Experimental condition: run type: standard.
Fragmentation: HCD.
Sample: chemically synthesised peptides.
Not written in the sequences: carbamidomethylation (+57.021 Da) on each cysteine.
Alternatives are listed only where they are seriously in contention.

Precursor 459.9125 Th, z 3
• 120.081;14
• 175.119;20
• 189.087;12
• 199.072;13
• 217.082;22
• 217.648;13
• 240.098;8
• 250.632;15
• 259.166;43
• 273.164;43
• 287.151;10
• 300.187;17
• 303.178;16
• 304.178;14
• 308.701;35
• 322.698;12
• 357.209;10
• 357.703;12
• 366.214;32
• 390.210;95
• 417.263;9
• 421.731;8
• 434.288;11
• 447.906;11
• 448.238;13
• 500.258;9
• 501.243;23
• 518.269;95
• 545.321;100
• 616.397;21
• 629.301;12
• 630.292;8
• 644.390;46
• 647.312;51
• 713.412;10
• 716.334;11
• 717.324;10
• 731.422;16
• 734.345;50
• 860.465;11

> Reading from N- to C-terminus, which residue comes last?
Arginine, written R.

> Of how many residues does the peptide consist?
11 residues.

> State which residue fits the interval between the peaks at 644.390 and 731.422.
Gap: 87.032 | Match: serine (S) | Residue mass: 87.032

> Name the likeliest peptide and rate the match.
{"FRLQVSEQSQR": 0.99}

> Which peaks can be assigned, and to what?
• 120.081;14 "imm(F)"
• 175.119;20 "y1"
• 189.087;12 "internal SE-28"
• 199.072;13 "internal SE-18"
• 217.082;22 "internal SE"
• 217.648;13 "none"
• 240.098;8 "none"
• 250.632;15 "y4-18^2+"
• 259.166;43 "none"
• 273.164;43 "b4^2+"
• 287.151;10 "b2-17"
• 300.187;17 "none"
• 303.178;16 "y2"
• 304.178;14 "b2"
• 308.701;35 "none"
• 322.698;12 "b5^2+"
• 357.209;10 "b6-18^2+"
• 357.703;12 "b6-17^2+"
• 366.214;32 "b6^2+"
• 390.210;95 "y3"
• 417.263;9 "b3"
• 421.731;8 "b7-18^2+"
• 434.288;11 "none"
• 447.906;11 "none"
• 448.238;13 "none"
• 500.258;9 "y4-18"
• 501.243;23 "y4-17"
• 518.269;95 "y4"
• 545.321;100 "b4"
• 616.397;21 "a5"
• 629.301;12 "y5-18"
• 630.292;8 "y5-17"
• 644.390;46 "b5"
• 647.312;51 "y5"
• 713.412;10 "b6-18"
• 716.334;11 "y6-18"
• 717.324;10 "y6-17"
• 731.422;16 "b6"
• 734.345;50 "y6"
• 860.465;11 "b7"

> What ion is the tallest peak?
The peak at m/z 545.321 belongs to b4, i.e. the first 4 residues (FRLQ), charge 1+.

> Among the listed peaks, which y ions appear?
y1, y2, y3, y4, y5 and y6.

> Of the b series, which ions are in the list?
b2, b3, b4, b5, b6 and b7.

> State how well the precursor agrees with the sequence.
From the calculated m/z, 459.9126, an error of -0.3 ppm follows.